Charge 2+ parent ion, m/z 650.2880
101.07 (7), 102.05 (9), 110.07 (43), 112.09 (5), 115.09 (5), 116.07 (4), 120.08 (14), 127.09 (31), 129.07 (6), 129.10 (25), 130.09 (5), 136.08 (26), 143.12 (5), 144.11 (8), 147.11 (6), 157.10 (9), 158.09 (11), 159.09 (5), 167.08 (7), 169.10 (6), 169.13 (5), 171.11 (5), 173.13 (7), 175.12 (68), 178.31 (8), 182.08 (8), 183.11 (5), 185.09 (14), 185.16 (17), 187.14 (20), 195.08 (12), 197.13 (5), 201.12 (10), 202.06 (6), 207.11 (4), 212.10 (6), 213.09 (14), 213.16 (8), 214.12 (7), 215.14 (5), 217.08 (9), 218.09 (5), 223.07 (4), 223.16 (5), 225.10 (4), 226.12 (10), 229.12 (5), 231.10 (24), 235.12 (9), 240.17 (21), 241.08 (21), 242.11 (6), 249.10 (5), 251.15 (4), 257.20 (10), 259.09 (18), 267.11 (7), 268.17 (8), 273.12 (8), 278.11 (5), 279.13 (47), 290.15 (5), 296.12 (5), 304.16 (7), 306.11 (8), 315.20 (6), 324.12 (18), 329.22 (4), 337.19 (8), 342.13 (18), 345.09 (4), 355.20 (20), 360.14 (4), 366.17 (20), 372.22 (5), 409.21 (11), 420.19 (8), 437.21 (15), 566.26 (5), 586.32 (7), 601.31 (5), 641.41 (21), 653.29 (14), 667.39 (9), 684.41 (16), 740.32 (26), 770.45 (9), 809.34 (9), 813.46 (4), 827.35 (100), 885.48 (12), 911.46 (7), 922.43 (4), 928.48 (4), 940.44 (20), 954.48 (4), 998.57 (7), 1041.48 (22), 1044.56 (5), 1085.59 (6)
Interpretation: EETISSSEFDR
Probability: 99%
Precursor mass error: -0.9 ppm | Observed mass: 1298.561 Da | Order not shown by the fragments: none
Peak identities: a1 at 102.05; imm R-NH3 at 112.09; imm F at 120.08; y1-NH3 at 158.09; y1 at 175.12; a2 at 231.10; b2-H2O at 241.08; b2 at 259.09; y2-NH3 at 273.12; y2 at 290.15; b3-H2O at 342.13; b3 at 360.14; y3-NH3 at 420.19; y3 at 437.21; y4 at 566.26; y5 at 653.29; y6 at 740.32; y7-H2O at 809.34; y7 at 827.35; y8-H2O at 922.43; y8 at 940.44; y9 at 1041.48

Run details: Organism: Scylla paramamosain. Digestion protease: trypsin. Tandem mass spectra were obtained on Orbitrap Fusion Lumos by means of HCD fragmentation.